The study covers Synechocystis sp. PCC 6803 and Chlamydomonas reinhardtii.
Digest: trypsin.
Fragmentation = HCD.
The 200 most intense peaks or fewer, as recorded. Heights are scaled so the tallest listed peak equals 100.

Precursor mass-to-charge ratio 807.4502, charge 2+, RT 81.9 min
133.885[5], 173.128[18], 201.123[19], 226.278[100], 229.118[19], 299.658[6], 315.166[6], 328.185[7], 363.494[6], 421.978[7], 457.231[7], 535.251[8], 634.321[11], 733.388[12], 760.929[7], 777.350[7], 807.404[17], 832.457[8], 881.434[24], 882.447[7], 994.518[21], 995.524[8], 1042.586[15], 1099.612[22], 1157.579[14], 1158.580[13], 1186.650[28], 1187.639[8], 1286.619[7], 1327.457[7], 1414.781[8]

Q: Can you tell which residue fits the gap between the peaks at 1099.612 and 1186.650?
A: A gap of 87.038 fits serine (S), residue mass 87.032.

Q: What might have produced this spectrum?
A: TVAGVSGPLVVVEC[Carbamidomethyl]VK
Probability: 0.99

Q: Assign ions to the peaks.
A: 1186.650 y11, 1099.612 y10, 201.123 b2, 173.128 a2, 1042.586 y9, 733.388 y6, 634.321 y5, 832.457 y7, 535.251 y4, 328.185 int. VVE, 315.166 int. AGVS